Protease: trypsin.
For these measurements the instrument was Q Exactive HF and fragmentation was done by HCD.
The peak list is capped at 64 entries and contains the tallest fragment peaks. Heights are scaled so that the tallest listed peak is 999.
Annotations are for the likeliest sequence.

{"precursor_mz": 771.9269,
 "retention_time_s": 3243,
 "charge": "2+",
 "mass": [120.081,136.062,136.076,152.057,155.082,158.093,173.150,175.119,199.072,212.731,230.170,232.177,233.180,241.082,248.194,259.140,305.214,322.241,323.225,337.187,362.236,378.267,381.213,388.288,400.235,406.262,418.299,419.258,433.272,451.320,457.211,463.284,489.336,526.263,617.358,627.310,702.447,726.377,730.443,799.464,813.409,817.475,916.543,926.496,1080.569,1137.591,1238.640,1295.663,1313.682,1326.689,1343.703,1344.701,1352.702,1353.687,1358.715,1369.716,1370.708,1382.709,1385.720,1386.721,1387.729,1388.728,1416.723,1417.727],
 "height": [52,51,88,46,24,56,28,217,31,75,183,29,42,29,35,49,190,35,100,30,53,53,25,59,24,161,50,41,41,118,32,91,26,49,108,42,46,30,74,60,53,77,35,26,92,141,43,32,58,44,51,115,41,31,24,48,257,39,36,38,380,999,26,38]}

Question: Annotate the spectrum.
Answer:
- 175.119: y1
- 526.263: y4
- 627.310: y5
- 726.377: y6
- 813.409: y7
- 926.496: y8
- 1080.569: y10
- 1137.591: y11
- 406.262: b1
- 463.284: b2
- 617.358: b4
- 730.443: b5
- 817.475: b6
- 916.543: b7
- 158.093: y1-NH3
- 259.140: y2-NH3
- 799.464: b6-H2O
- 378.267: a1
- 702.447: a5
- 136.076: imm(Y)
- 305.214: cleaved tag

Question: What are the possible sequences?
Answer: [TMTpro]-TGPGLSVTSYTR (0.99)